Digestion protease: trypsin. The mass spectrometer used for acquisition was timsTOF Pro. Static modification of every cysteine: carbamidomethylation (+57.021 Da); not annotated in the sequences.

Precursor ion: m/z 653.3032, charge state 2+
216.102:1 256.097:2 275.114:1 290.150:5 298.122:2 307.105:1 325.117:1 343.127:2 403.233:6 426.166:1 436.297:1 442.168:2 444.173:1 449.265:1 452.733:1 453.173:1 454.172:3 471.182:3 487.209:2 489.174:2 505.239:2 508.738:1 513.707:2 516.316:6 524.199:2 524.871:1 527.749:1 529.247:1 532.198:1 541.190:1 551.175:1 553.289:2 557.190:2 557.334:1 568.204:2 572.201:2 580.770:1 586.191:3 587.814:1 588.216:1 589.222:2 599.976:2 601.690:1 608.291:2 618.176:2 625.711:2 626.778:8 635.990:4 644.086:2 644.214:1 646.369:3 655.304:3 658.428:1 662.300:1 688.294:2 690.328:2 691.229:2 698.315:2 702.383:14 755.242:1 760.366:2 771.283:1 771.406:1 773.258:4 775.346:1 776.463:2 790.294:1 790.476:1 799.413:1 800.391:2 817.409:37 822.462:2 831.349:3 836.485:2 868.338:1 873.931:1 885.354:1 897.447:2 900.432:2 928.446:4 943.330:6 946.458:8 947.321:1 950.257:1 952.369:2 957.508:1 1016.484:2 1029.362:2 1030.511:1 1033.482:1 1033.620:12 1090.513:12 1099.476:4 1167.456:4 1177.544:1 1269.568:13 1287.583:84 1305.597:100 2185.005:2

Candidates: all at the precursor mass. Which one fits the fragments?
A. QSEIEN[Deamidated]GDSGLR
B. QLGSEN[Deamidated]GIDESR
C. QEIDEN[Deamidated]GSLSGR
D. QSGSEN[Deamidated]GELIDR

D, sequence QSGSEN[Deamidated]GELIDR.

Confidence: 0.99
What each peak is: 216.102 b2, 256.097 b3-NH3, 290.150 y2, 343.127 b4-NH3, 403.233 y3, 471.182 b5-H2O, 508.738 y9-NH3(2+), 516.316 y4, 580.770 y11-NH3(2+), 644.214 b7-NH3, 702.383 y6, 773.258 b8-NH3, 790.294 b8, 799.413 y7-H2O, 800.391 y7-NH3, 817.409 y7, 885.354 b9-H2O, 928.446 y8-H2O, 946.458 y8, 1033.482 y9, 1090.513 y10, 1177.544 y11, 1305.597 precursor